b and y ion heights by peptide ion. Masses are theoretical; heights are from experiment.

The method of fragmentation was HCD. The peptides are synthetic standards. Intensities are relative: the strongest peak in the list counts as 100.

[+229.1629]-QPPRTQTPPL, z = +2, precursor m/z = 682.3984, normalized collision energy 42
229.155 86 y2
326.207 80 y3
358.229 100 b1
405.245 4 b5^2
427.255 2 y4
455.282 17 b2
469.274 7 b6^2
519.798 7 b7^2
552.334 2 b3
568.325 4 b8^2
616.851 2 b9^2
708.435 1 b4
809.483 1 b5
812.462 2 y7
909.515 6 y8
937.542 2 b6
1006.568 37 y9
1038.589 2 b7
1135.642 1 b8

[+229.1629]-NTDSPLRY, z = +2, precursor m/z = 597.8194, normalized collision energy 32
182.081 4 y1
338.182 1 y2
344.213 7 b1
445.261 3 b2
507.283 21 b7^2
548.319 6 y4
560.288 100 b3
635.351 88 y5
647.320 40 b4
744.373 1 b5
750.378 3 y6
851.426 6 y7
857.457 18 b6

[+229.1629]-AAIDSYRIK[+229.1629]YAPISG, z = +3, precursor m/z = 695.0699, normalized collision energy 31
600.355 75 b4
742.427 100 y11^2

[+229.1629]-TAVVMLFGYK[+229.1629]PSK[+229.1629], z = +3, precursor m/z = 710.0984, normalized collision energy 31
331.218 18 b1
376.276 24 y1
402.255 14 b2
459.313 20 y4^2
501.323 27 b3
540.845 31 y5^2
560.361 100 y3
569.355 26 y6^2
600.392 26 b4
642.889 27 y7^2
699.431 14 y8^2
731.432 24 b5
764.952 31 y9^2
784.967 97 b10^2
814.486 35 y10^2
844.516 19 b6
864.020 17 y11^2
877.010 7 b12^2
899.539 25 y12^2
917.618 9 y4
991.585 14 b7
1048.606 11 b8
1137.703 16 y6
1284.772 9 y7

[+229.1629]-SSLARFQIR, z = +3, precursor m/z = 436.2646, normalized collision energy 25
175.119 100 y1
282.169 12 y4^2
288.203 12 y2
317.202 3 b1
360.219 3 y5^2
372.732 52 b5^2
404.234 37 b2
416.262 25 y3
446.266 6 b6^2
452.280 2 y7^2
495.796 7 y8^2
510.295 62 b7^2
517.318 41 b3
563.330 38 y4
566.837 59 b8^2
588.355 11 b4
1019.584 2 b7